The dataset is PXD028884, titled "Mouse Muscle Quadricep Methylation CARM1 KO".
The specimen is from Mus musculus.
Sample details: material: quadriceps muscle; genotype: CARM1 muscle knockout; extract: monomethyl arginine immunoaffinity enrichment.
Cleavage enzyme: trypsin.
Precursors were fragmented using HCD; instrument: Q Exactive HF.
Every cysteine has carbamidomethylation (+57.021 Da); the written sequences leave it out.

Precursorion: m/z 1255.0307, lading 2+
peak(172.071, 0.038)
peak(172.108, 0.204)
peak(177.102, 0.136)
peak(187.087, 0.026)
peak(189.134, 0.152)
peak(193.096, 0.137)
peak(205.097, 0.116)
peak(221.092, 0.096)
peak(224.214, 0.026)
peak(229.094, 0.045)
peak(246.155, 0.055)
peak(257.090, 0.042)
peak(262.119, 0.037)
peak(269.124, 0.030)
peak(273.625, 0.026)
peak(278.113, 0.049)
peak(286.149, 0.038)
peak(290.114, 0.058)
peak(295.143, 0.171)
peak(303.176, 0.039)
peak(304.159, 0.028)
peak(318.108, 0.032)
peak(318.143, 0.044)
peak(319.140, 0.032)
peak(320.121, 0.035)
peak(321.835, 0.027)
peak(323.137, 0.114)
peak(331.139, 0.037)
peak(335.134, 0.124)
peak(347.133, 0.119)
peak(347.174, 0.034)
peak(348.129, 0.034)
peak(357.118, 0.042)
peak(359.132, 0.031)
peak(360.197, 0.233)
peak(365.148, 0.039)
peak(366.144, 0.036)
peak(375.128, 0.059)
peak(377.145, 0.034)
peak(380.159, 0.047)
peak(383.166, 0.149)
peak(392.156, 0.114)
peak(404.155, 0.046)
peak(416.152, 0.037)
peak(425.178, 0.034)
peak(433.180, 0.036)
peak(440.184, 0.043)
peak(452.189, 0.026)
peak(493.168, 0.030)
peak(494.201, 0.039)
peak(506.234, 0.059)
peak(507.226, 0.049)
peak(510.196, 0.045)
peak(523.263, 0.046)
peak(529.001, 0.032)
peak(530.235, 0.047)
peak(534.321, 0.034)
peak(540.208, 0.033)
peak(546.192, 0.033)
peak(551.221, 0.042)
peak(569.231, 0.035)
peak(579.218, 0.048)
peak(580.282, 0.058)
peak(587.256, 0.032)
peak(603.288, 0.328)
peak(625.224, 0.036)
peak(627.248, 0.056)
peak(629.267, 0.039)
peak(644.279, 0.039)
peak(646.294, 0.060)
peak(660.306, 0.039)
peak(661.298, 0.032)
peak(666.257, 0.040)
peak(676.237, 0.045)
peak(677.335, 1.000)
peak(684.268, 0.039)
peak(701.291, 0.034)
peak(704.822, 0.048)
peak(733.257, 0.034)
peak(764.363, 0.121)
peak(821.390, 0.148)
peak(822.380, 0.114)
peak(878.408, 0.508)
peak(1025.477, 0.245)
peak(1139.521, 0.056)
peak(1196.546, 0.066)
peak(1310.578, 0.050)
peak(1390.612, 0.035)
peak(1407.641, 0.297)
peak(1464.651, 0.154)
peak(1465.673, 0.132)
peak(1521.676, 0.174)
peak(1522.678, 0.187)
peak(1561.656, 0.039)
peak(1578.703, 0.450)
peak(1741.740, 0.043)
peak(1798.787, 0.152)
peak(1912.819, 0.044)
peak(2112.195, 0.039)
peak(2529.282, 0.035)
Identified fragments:
  189.134 y1 +R(+14.02)
  246.155 y2 +G
  303.176 y3 +G
  360.197 y4 +G
  523.263 y5 +Y
  580.282 y6 +G
  677.335 y7 +P
  764.363 y8 +S
  821.390 y9 +G
  878.408 y10 +G
  1025.477 y11 +F
  1139.521 y12 +N
  1196.546 y13 +G
  1310.578 y15 +GG
  1407.641 y16 +P
  1464.651 y17 +G
  1521.676 y18 +G
  1578.703 y19 +G
  1741.740 y20 +Y
  1798.787 y21 +G
  1912.819 y22 +N
  205.097 b2 +GF
  262.119 b3 +G
  377.145 b4 +D
  172.108 y1-NH3
  286.149 y3-NH3
  506.234 y5-NH3
  660.306 y7-NH3
  1390.612 y16-NH3
  1561.656 y19-NH3
  187.087 b2-H2O
  359.132 b4-H2O
  416.152 b5-H2O
  579.218 b6-H2O
  177.102 a2
  172.071 internal-NG
  193.096 internal-GY-CO
  221.092 internal-GY
  229.094 internal-GGN
  269.124 internal-GGGP
  278.113 internal-YN
  318.143 internal-PGY
  319.140 internal-GNF
  320.121 internal-FGD
  335.134 internal-GYN
  383.166 internal-PGGGN
  392.156 internal-GYNG
  530.235 internal-PGGGNF
  1522.678 y18 13C
Peptide matches:
1. GFGDGYNGYGGGPGGGNFGGSPGYGGGR(+14.02) (0.90)
Molecular formula: C109H145N33O37 | Theoretical neutral mass: 2508.0479 Da | Precursor error: -0.4 ppm | Cleavages seen: 24 of 27 | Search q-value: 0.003 | From protein: Heterogeneous nuclear ribonucleoproteins A2/B1 (Hnrnpa2b1, O88569) | Taxon: Mus musculus | Observed mass: 2508.047 Da | Order taken from the database: G1-F2, G5-Y6